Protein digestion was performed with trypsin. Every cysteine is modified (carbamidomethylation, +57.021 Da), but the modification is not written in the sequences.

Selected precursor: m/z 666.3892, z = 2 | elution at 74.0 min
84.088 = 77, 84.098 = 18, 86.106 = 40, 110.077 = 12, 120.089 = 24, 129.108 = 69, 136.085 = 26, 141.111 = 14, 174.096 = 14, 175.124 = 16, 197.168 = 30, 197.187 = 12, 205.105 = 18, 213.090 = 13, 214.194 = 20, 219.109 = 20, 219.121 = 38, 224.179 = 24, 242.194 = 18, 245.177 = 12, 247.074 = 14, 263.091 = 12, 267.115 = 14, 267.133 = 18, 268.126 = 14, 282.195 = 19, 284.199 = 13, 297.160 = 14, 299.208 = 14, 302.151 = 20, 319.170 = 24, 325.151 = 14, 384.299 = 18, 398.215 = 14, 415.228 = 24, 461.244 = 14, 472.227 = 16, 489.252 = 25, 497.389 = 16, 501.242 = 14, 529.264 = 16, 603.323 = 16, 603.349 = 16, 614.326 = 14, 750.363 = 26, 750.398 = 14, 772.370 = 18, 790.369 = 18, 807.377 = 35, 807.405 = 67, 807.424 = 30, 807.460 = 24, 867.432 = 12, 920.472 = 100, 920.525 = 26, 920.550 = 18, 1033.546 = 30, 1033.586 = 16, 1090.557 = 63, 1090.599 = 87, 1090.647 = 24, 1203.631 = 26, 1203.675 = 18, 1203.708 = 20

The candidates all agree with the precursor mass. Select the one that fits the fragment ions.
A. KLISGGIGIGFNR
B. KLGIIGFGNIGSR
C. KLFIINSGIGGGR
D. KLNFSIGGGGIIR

It's B: KLGIIGFGNIGSR.

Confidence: very strong
Marked peaks:
y1	175.124
a2	214.194
b2-H2O	224.179
b2	242.194
LGI internal	284.199
b3	299.208
y3-NH3	302.151
y3	319.170
y4-NH3	415.228
y5-NH3	529.264
y6	603.323
y7	750.398
y8-NH3	790.369
y8	807.405
y9	920.472
y10	1033.586
y11	1090.599
y12	1203.675